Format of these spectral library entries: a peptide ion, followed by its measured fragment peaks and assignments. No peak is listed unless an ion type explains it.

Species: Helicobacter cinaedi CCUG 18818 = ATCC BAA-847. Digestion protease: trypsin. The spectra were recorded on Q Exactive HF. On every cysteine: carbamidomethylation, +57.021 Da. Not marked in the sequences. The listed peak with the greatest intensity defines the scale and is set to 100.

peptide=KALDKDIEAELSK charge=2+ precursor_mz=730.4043
101.107=7% <a1>
129.102=100% <y1-18>
130.086=22% <y1-17>
147.113=35% <y1>
182.128=8% <b2-18>
183.112=7% <b2-17>
200.139=8% <b2>
201.087=6% <EA internal>
201.122=7% <LS internal>
216.134=15% <y2-18>
229.118=8% <LD internal>
234.145=72% <y2>
244.129=8% <DK internal>
295.212=10% <b3-18>
313.224=15% <b3>
347.228=30% <y3>
428.250=32% <b4>
476.270=8% <y4>
516.781=8% <y9^2>
547.309=21% <y5>
556.350=14% <b5>
557.288=13% <b10^2>
613.830=7% <b11^2>
630.838=23% <y11^2>
653.357=9% <b6-18>
657.353=10% <b12^2>
666.356=24% <y12^2>
671.376=12% <b6>
676.356=13% <y6>
721.403=22% <parent-18^2>
721.893=28% <parent-17^2>
784.449=9% <b7>
789.438=22% <y7>
904.462=38% <y8>
913.506=14% <b8>
984.524=10% <b9>
1032.559=37% <y9>
1095.564=6% <b10-18>
1096.553=5% <b10-17>
1113.583=31% <b10>
1147.585=31% <y10>
1226.651=23% <b11>
1260.678=20% <y11>
1313.697=11% <b12>
1331.707=19% <y12>
Match confidence: confident, 99%

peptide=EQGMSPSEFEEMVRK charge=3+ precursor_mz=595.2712
102.055=25% <a1>
104.053=20% <immonium M>
120.081=63% <immonium F>
129.102=54% <y1-18>
130.086=12% <y1-17>
147.113=24% <y1>
157.097=37% <SP-28 internal>
161.074=20% <GM-28 internal>
185.092=33% <SP internal>
189.069=17% <GM internal>
203.121=95% <MV-28 internal>
231.116=54% <MV internal>
240.098=55% <b2-18>
276.100=13% <GMS internal>
296.124=17% <PSE-18 internal>
297.119=94% <b3-18>
303.212=16% <y2>
314.134=15% <PSE internal>
402.282=20% <y3>
533.321=29% <y4>
534.259=15% <y8^2>
577.783=18% <y9^2>
617.299=13% <y10-18^2>
626.305=100% <y10^2>
662.366=48% <y5>
669.821=55% <y11^2>
791.406=58% <y6>
938.477=70% <y7>
1067.515=38% <y8>
1154.549=58% <y9>
1251.606=36% <y10>
Match confidence: confident, 99%

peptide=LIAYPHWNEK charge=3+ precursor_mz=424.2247
110.072=22% <immonium H>
129.102=46% <y1-18>
130.087=25% <y1-17>
136.076=100% <immonium Y>
147.113=29% <y1>
157.133=11% <IA-28 internal>
185.128=10% <IA internal>
199.180=60% <a2>
227.176=7% <b2>
235.120=39% <PH internal>
258.146=5% <y2-18>
324.147=8% <HW internal>
357.172=34% <y5^2>
390.199=9% <y3>
405.698=54% <y6^2>
421.199=8% <PHW internal>
487.228=4% <y7^2>
535.239=5% <PHWN internal>
559.257=6% <y4-17>
567.230=7% <HWNE internal>
576.277=41% <y4>
664.284=11% <PHWNE internal>
713.336=26% <y5>
793.363=5% <y6-17>
810.390=42% <y6>
Match confidence: confident, 99%

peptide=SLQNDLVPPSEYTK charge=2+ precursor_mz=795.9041
101.071=5% <immonium Q>
129.102=3% <y1-18>
147.113=2% <y1>
173.128=11% <a2>
201.124=6% <b2>
229.119=2% <DL internal>
230.077=2% <ND internal>
242.149=2% <LQ internal>
243.109=4% <QN internal>
248.160=2% <y2>
311.172=2% <b3-18>
329.181=3% <b3>
343.161=7% <NDL internal>
358.135=6% <QND internal>
411.186=4% <PPSE internal>
426.198=5% <b4-17>
471.221=3% <LQND internal>
540.247=4% <b5-18>
541.224=5% <b5-17>
558.251=3% <b5>
574.251=6% <PPSEY internal>
609.291=2% <y5-18>
627.299=3% <y5>
653.323=2% <b6-18>
654.314=1% <b6-17>
671.341=2% <b6>
675.302=3% <PPSEYT internal>
724.351=9% <y6>
770.412=1% <b7>
803.394=7% <y7-18>
821.404=100% <y7>
920.470=11% <y8>
1033.548=2% <y9>
1148.581=2% <y10>
1262.621=2% <y11>
Match confidence: confident, 99%

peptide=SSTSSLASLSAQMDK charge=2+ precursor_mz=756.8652
129.102=14% <y1-18>
147.077=8% <a2>
147.113=11% <y1>
157.061=6% <b2-18>
159.077=6% <AS internal>
171.077=15% <ST-18 internal>
173.129=6% <SL-28 internal>
175.072=13% <b2>
189.087=8% <ST internal>
200.103=7% <AQ internal>
201.123=8% <SL internal>
258.108=39% <b3-18>
262.140=18% <y2>
287.136=10% <SAQ internal>
345.140=16% <b4-18>
393.180=26% <y3>
432.171=10% <b5-18>
440.219=8% <y8^2>
503.228=6% <y4-18>
504.213=17% <y4-17>
521.239=21% <y4>
545.256=6% <b6-18>
592.277=28% <y5>
679.309=60% <y6>
792.392=24% <y7>
879.424=85% <y8>
932.453=8% <y9-18>
950.461=100% <y9>
1063.546=33% <y10>
1150.576=27% <y11>
1237.609=18% <y12>
Match confidence: confident, 99%